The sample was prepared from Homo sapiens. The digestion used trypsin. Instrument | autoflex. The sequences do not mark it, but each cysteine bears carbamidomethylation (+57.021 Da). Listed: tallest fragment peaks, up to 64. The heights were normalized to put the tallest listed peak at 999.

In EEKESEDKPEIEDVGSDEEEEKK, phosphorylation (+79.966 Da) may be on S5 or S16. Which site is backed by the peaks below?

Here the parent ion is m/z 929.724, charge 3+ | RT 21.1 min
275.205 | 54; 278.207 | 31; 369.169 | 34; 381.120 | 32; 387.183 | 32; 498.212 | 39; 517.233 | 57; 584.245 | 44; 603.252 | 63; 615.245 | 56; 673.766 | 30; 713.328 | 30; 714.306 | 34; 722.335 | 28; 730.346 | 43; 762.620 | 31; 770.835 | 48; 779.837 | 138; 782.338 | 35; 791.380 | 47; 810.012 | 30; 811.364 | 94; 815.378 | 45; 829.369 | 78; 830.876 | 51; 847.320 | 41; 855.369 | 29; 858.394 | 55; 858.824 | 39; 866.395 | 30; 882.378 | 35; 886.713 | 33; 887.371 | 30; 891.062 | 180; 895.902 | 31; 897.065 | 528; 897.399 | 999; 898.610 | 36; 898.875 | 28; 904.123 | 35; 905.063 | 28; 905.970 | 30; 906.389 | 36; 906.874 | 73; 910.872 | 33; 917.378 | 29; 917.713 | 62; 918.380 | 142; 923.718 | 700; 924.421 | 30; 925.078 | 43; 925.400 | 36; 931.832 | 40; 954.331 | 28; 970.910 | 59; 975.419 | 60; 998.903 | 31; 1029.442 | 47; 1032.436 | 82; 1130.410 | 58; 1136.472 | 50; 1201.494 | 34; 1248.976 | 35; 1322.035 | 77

The modified site is S16, giving EEKESEDKPEIEDVGS(ph)DEEEEKK. A modification at S16 accounts for b13(2+) at 779.837, b14(2+) at 829.369 and y15(2+) at 906.874, whereas one at S5 does not.

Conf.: 99%
Ion assignments: 275.205 is y2; 791.380 is y6; 906.389 is y7; 1130.410 is y9; 615.245 is y10(2+); 906.874 is y15(2+); 970.910 is y16(2+); 1136.472 is y19(2+); 387.183 is b3; 603.252 is b5; 847.320 is b7; 975.419 is b8; 1201.494 is b10; 722.335 is b12(2+); 779.837 is b13(2+); 829.369 is b14(2+); 998.903 is b17(2+); 1032.436 is y9-H3PO4; 369.169 is b3-H2O; 498.212 is b4-H2O; 714.306 is b6-H2O; 713.328 is b12-H2O(2+); 770.835 is b13-H2O(2+); 897.065 is precursor-H3PO4(3+); 923.718 is precursor-H2O(3+); 897.399 is precursor-H3PO4(3+) M+1